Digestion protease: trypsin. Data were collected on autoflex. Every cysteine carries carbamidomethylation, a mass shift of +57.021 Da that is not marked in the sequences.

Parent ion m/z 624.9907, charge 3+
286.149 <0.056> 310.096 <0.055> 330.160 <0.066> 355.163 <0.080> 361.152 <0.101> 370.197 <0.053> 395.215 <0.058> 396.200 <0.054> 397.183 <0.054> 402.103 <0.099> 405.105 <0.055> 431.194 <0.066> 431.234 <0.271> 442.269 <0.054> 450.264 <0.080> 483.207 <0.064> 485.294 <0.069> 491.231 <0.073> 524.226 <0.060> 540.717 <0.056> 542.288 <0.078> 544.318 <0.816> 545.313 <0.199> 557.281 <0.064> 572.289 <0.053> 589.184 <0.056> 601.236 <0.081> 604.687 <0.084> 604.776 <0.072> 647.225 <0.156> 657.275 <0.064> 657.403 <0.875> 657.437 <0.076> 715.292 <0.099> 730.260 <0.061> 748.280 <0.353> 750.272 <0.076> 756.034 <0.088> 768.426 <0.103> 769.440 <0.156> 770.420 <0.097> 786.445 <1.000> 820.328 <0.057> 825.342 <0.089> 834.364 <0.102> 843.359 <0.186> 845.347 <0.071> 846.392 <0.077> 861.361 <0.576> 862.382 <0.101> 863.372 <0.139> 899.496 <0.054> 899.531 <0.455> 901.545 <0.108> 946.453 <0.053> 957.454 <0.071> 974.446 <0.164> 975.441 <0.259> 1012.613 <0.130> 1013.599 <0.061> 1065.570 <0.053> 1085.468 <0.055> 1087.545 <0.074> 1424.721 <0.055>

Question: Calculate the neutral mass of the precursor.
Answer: First m/z − 1.00728, then × 3: 1871.950 Da.

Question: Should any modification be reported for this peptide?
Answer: None.

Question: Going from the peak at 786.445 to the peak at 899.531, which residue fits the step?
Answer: A difference of 113.086 is observed; it matches leucine or isoleucine (L/I), residue mass 113.084.

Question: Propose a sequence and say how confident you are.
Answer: LTEECDLLIEIIQQR
Reliability: 99%

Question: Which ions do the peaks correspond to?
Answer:
* 286.149 = y2-17
* 405.105 = int(ECD)
* 431.234 = y3
* 450.264 = y7^2+
* 544.318 = y4
* 657.403 = y5
* 748.280 = b6
* 786.445 = y6
* 843.359 = b7-18
* 861.361 = b7
* 899.531 = y7
* 946.453 = a8
* 974.446 = b8
* 1012.613 = y8
* 1424.721 = b12-18

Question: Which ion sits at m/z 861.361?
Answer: Peak m/z 861.361 -> b7: the first 7 residues (LTEECDL), charge 1+.

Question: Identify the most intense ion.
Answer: m/z 786.445 corresponds to y6, i.e. the last 6 residues (EIIQQR), charge 1+.

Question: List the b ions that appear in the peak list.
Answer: b6, b7 and b8.